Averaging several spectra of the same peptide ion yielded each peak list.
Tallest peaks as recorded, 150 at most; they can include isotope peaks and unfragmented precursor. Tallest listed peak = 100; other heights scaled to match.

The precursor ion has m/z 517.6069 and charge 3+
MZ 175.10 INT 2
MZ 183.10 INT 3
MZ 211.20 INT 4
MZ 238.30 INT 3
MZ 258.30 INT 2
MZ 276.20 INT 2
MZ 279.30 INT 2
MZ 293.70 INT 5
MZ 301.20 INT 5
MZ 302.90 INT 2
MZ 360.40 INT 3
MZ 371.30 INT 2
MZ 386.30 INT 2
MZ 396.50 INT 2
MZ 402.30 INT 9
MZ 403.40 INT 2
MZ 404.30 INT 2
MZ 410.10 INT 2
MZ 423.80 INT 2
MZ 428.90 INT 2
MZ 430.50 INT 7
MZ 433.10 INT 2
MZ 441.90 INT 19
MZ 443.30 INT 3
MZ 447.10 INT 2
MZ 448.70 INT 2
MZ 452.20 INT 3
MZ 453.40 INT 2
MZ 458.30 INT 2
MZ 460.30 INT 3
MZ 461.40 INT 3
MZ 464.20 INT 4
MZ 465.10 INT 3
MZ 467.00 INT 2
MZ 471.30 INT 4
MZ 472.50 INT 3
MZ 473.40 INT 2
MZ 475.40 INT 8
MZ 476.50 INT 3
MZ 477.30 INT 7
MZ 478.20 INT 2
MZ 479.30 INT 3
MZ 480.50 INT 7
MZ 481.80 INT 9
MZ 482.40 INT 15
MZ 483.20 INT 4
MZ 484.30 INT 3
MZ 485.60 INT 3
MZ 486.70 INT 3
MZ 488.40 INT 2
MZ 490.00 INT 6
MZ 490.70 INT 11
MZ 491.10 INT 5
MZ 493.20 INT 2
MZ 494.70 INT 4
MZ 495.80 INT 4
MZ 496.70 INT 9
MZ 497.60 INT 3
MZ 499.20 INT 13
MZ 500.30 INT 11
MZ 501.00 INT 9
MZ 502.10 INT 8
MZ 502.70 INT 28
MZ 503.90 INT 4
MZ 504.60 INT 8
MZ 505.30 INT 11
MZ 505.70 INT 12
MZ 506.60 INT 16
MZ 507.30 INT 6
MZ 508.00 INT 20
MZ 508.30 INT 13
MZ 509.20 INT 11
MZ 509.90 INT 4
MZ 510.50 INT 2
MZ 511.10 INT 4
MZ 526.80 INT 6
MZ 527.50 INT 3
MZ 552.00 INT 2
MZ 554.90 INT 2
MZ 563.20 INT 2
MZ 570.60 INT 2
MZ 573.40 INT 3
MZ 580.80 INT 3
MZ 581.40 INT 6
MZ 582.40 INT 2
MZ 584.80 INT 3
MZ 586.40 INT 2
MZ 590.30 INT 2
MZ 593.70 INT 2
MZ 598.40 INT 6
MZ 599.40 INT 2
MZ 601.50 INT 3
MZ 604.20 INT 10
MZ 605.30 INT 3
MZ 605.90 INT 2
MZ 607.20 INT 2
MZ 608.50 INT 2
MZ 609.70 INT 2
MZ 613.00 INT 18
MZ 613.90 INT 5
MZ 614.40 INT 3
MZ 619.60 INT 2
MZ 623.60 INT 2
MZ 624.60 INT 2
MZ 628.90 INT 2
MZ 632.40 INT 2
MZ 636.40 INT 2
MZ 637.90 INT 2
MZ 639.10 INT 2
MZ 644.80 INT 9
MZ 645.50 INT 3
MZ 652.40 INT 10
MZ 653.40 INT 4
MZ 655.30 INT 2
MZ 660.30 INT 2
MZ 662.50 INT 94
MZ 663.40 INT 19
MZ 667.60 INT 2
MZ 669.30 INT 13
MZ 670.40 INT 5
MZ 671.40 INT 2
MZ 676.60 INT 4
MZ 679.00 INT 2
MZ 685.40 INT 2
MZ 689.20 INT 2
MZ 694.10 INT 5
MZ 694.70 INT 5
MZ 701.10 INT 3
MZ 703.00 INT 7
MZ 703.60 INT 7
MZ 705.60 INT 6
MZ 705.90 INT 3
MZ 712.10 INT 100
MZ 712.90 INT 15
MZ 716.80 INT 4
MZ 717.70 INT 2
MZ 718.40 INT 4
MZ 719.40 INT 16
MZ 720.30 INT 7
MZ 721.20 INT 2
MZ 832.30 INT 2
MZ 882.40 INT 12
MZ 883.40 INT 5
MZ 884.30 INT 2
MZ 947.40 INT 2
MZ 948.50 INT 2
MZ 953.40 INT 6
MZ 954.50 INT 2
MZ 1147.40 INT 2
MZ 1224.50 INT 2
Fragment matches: y2 276.20, y3 404.30, y4 475.40, y5 604.20, y6 719.40, y7 882.40, y8 953.40, y11²⁺ 613.00, y12²⁺ 662.50, y13²⁺ 712.10, b5 499.20, b6 598.40, b7 669.30, b9 947.40, y7²⁺ or y12³⁺ 441.90, y4+i 476.50, b6+i 599.40, y5+i 605.30, b7+i 670.40, y6+i 720.30, y7+i 883.40, y8+i 954.50
Peptide candidates:
- KVVGDVAYDEAKEK: 99%
Modified residues: none; Explained intensity: 38%; Backbone bonds with an ion: 11 of 13; Source protein: C-1-tetrahydrofolate synthase, cytoplasmic (Mthfd1, P27653); Location: 251-264; Taxon: Rattus norvegicus; Order not shown by the fragments: G4-D5, E13-K14

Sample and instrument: Sample organism: Rattus norvegicus. These are CID spectra. Fragments were measured at unit resolution, so match them within 0.5 m/z.